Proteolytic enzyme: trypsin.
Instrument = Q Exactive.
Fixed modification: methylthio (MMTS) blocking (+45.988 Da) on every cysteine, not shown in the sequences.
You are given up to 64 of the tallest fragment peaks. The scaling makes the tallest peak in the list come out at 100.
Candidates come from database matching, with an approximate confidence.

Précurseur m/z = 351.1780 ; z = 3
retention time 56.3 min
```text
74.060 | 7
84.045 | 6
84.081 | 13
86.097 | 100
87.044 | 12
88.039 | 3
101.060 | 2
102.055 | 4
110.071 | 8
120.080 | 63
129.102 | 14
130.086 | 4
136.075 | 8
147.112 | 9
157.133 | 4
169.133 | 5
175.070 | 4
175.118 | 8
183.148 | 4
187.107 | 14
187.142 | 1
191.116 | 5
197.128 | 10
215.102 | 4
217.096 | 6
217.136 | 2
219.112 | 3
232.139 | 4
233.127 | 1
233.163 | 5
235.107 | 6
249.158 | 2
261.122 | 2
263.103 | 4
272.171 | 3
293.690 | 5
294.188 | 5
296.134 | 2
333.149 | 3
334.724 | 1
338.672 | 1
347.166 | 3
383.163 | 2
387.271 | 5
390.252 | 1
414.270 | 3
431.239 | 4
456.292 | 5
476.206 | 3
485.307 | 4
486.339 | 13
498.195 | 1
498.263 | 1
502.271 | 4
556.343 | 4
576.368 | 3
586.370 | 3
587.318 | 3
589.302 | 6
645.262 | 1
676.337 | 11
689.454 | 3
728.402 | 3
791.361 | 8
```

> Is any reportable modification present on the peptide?
Nope.

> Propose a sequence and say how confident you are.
{"IFDSSAHFK": "high, 99%"}

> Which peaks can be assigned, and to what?
86.097 = imm(L/I) | 120.080 = imm(F) | 129.102 = y1-H2O | 84.081 = imm(K-NH3) | 676.337 = y6 | 147.112 = y1 | 791.361 = y7 | 110.071 = imm(H) | 74.060 = y1^2 | 235.107 = int. FD-CO | 589.302 = y5 | 233.163 = a2 | 130.086 = y1-NH3 | 263.103 = int. FD | 175.070 = int. SS | 431.239 = y3 | 502.271 = y4 | 88.039 = imm(D) | 383.163 = int. SSAH | 296.134 = int. SAH | 338.672 = y6^2

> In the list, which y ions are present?
y1, y3, y4, y5, y6 and y7.

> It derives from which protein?
Nucleoporin POM152 (POM152, P39685), residues 229 to 237.

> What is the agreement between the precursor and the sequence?
The calculated m/z comes out at 351.1784, for an error of -1.2 ppm.

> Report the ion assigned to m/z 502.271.
The signal at m/z 502.271 is annotated y4: the last 4 residues (AHFK), charge 1+.